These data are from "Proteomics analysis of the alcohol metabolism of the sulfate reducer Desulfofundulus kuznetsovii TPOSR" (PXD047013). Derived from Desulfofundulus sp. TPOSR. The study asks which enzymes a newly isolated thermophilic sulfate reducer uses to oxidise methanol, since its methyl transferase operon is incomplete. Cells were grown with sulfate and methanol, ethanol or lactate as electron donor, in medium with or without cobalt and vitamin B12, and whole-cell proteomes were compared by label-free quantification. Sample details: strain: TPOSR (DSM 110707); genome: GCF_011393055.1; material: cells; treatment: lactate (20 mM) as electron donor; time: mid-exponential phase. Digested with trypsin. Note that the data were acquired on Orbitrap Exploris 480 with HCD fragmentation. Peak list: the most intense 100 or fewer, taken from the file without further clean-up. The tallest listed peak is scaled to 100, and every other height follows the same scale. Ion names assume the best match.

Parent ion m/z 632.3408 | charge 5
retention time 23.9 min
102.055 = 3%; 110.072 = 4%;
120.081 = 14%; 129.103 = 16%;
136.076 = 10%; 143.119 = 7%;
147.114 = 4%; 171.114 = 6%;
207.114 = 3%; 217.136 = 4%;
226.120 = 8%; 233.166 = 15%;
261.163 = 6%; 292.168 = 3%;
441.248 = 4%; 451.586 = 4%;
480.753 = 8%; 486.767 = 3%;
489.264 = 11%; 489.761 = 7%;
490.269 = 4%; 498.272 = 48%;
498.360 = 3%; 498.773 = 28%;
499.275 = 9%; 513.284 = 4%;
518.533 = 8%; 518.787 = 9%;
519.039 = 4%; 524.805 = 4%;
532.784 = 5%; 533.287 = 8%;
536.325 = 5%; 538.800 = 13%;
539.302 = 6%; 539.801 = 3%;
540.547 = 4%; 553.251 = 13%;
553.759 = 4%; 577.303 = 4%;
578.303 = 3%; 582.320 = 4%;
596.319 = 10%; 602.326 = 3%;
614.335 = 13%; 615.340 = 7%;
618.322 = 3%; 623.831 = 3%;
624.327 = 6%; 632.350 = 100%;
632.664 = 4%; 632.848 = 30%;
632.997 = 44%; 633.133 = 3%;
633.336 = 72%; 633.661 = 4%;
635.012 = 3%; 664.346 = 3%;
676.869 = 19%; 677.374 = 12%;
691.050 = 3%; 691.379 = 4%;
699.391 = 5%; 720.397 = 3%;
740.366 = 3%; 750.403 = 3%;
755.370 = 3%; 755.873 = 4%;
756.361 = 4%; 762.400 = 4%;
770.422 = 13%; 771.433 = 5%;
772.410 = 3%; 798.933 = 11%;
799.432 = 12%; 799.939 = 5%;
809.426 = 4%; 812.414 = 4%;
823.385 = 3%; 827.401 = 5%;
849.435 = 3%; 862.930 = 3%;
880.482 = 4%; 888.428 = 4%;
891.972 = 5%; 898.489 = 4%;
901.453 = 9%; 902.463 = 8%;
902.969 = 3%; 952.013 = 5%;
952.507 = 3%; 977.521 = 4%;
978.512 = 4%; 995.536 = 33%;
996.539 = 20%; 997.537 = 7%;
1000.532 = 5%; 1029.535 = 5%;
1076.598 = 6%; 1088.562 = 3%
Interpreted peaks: y8²⁺ at 498.272; y8 at 995.536; y8²⁺ 13C at 498.773; y8 13C at 996.539; y1-H2O at 129.103; a2 at 233.166; imm F at 120.081; y6 at 770.422; imm Y at 136.076; b7 at 901.453; y8²⁺ 13C2 at 499.275; int(PAG) at 226.120; b7 13C at 902.463; y8 13C2 at 997.537; b2 at 261.163; y5 at 699.391; y17²⁺ at 952.013; y4 at 536.325; b6-NH3 at 827.401; b8 at 1000.532; y7 at 898.489; y19³⁺ 13C at 691.379; b16-H2O²⁺ at 880.482; y1 at 147.114; imm H at 110.072; y8-NH3 at 978.512; y17²⁺ 13C at 952.507; imm E at 102.055; y17³⁺ at 635.012; y19³⁺ at 691.050
Suggested sequence: IFYKYEGVSPAGSHKLNTAVPQAYFNKK
Assignment confidence: 90%
Runners-up: none
Mods: none; Mass error: +8.8 ppm; Intensity explained: 33%; Backbone bonds with an ion: 11 of 27; Protein match: Tryptophan synthase beta chain (trpB, A0A1M6HEH4); Observed mass: 3156.668 Da